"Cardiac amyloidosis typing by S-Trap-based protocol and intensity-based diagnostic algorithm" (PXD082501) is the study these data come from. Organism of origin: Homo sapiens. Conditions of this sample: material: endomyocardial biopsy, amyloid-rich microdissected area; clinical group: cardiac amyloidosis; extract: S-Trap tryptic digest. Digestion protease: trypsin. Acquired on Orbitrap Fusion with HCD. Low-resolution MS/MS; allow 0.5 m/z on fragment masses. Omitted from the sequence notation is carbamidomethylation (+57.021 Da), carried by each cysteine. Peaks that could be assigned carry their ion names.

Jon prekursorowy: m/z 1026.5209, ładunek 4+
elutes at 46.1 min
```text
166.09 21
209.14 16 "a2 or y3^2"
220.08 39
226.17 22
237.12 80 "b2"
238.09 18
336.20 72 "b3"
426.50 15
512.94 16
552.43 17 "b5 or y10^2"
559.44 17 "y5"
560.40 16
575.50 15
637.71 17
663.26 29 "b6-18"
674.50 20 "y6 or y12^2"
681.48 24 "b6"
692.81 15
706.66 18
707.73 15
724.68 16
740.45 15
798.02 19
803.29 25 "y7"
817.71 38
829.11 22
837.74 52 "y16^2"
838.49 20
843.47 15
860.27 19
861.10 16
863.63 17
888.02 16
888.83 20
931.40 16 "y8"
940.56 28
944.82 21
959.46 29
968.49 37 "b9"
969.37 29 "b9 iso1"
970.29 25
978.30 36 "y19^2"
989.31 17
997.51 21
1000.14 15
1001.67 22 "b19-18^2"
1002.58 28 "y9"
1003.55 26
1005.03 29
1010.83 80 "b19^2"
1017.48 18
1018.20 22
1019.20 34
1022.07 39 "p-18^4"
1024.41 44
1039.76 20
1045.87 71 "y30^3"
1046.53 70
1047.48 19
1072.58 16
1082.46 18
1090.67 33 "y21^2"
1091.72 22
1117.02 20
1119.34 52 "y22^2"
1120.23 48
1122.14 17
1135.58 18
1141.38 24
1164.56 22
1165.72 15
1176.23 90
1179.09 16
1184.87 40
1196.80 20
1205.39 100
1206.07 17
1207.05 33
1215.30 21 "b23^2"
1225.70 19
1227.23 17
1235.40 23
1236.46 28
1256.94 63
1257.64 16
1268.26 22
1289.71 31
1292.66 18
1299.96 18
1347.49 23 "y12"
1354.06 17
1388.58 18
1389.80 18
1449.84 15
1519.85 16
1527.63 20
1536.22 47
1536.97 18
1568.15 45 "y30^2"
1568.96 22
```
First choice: VHVSEEGTEPEAM(+15.99)LQVLGPKPALPAGTEDTAKEDAANRK picked at isotope +1
Match confidence: moderate